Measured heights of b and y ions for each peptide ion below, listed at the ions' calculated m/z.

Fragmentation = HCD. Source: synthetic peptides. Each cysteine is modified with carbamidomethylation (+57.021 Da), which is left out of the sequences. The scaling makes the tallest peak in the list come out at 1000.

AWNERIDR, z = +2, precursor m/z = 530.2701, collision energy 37
  {175.119, 1000} y1
  {258.124, 330} b2
  {280.169, 220} y4^2
  {290.146, 90} y2
  {344.690, 70} y5^2
  {372.167, 50} b3
  {401.712, 70} y6^2
  {403.230, 150} y3
  {494.752, 140} y7^2
  {501.209, 10} b4
  {657.310, 130} b5
  {770.394, 40} b6
  {802.417, 30} y6
  {885.421, 520} b7

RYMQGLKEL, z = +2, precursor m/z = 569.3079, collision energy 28
  {132.102, 20} y1
  {261.145, 40} y2
  {318.650, 20} b5^2
  {389.239, 140} y3
  {439.239, 10} b7^2
  {451.212, 40} b3
  {503.761, 1000} b8^2
  {559.345, 30} y5
  {579.271, 100} b4
  {636.292, 160} b5
  {749.376, 920} b6
  {877.471, 420} b7
  {1006.514, 20} b8

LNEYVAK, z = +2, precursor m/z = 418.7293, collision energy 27
  {147.113, 130} y1
  {218.150, 340} y2
  {228.134, 230} b2
  {317.218, 210} y3
  {357.177, 50} b3
  {480.282, 220} y4
  {609.324, 570} y5
  {619.309, 20} b5
  {723.367, 1000} y6

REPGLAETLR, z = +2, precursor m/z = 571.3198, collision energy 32
  {175.119, 750} y1
  {286.151, 500} b2
  {389.251, 250} y3
  {753.389, 500} b7
  {856.489, 1000} y8
  {967.521, 250} b9
  {985.531, 250} y9

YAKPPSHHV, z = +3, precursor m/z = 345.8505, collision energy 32
  {118.086, 60} y1
  {235.108, 30} b2
  {255.145, 660} y2
  {288.648, 150} y5^2
  {337.174, 650} y6^2
  {363.203, 30} b3
  {391.203, 140} b7^2
  {392.204, 190} y3
  {479.236, 150} y4
  {576.289, 680} y5
  {673.342, 1000} y6
  {781.399, 10} b7

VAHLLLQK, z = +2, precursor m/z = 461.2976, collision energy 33
  {147.113, 430} y1
  {171.113, 110} b2
  {275.171, 210} y2
  {308.172, 690} b3
  {376.245, 1000} y6^2
  {388.255, 240} y3
  {411.763, 430} y7^2
  {421.256, 370} b4
  {501.340, 370} y4
  {534.340, 480} b5
  {614.424, 570} y5
  {647.424, 220} b6
  {751.482, 250} y6
  {775.482, 30} b7
  {822.520, 110} y7

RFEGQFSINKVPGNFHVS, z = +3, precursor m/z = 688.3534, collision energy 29
  {106.050, 17} y1
  {205.118, 33} y2
  {342.177, 133} y3
  {379.185, 83} y7^2
  {383.188, 17} b6^2
  {426.704, 50} b7^2
  {428.719, 17} y8^2
  {433.219, 50} b3
  {492.767, 17} y9^2
  {549.788, 17} y10^2
  {604.315, 50} b10^2
  {618.299, 183} b5
  {653.849, 817} b11^2
  {702.375, 33} b12^2
  {757.363, 1000} y7
  {765.368, 133} b6
  {787.907, 67} b14^2
  {852.400, 200} b7
  {856.431, 150} y8
  {861.442, 250} b15^2
  {929.971, 50} b16^2
  {965.484, 267} b8
  {984.526, 33} y9
  {1079.527, 217} b9
  {1098.569, 50} y10
  {1207.622, 83} b10
  {1306.690, 33} b11

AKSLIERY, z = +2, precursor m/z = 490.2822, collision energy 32
  {182.081, 230} y1
  {200.139, 190} b2
  {287.171, 40} b3
  {338.182, 50} y2
  {399.745, 20} b7^2
  {400.255, 20} b4
  {454.764, 80} y7^2
  {467.225, 60} y3
  {580.309, 150} y4
  {693.393, 180} y5
  {780.425, 1000} y6

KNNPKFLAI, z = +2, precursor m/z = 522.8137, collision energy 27
  {132.102, 551} y1
  {203.139, 1000} y2
  {243.145, 163} b2
  {291.672, 20} b5^2
  {316.223, 102} y3
  {357.188, 581} b3
  {365.206, 102} b6^2
  {421.748, 541} b7^2
  {454.241, 112} b4
  {457.266, 888} b8^2
  {463.292, 71} y4
  {582.336, 439} b5
  {591.386, 92} y5
  {688.439, 643} y6
  {729.404, 276} b6
  {802.482, 296} y7
  {842.488, 775} b7
  {913.525, 469} b8
  {916.525, 561} y8

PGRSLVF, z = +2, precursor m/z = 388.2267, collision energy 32
  {166.086, 580} y1
  {199.611, 50} b4^2
  {256.153, 220} b5^2
  {265.155, 60} y2
  {305.687, 30} b6^2
  {311.183, 60} b3
  {398.215, 220} b4
  {511.299, 1000} b5
  {610.367, 330} b6
  {621.372, 20} y5
  {678.393, 190} y6

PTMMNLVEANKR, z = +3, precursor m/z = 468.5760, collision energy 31
  {175.119, 200} y1
  {199.108, 90} b2
  {244.651, 20} y4^2
  {303.214, 30} y2
  {309.172, 30} y5^2
  {330.148, 70} b3
  {358.706, 60} y6^2
  {415.248, 20} y7^2
  {417.257, 70} y3
  {461.189, 60} b4
  {472.270, 50} y8^2
  {488.294, 300} y4
  {537.790, 130} y9^2
  {575.232, 280} b5
  {603.310, 130} y10^2
  {617.337, 1000} y5
  {653.834, 150} y11^2
  {688.316, 230} b6
  {716.405, 360} y6
  {787.384, 20} b7
  {829.489, 60} y7
  {943.532, 120} y8
  {1074.572, 50} y9

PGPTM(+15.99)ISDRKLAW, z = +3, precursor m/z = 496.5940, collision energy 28
  {155.081, 466} b2
  {205.097, 511} y1
  {276.134, 216} y2
  {337.211, 159} y5^2
  {353.182, 23} b4
  {389.218, 11} y3
  {438.240, 23} y7^2
  {486.234, 23} b9^2
  {494.782, 23} y8^2
  {500.217, 68} b5
  {517.313, 23} y4
  {550.282, 136} b10^2
  {568.300, 68} y9^2
  {606.824, 193} b11^2
  {613.301, 23} b6
  {618.824, 114} y10^2
  {642.342, 477} b12^2
  {667.350, 670} y11^2
  {673.414, 34} y5
  {695.861, 1000} y12^2
  {788.441, 23} y6
  {815.360, 23} b8
  {875.473, 68} y7
  {988.557, 34} y8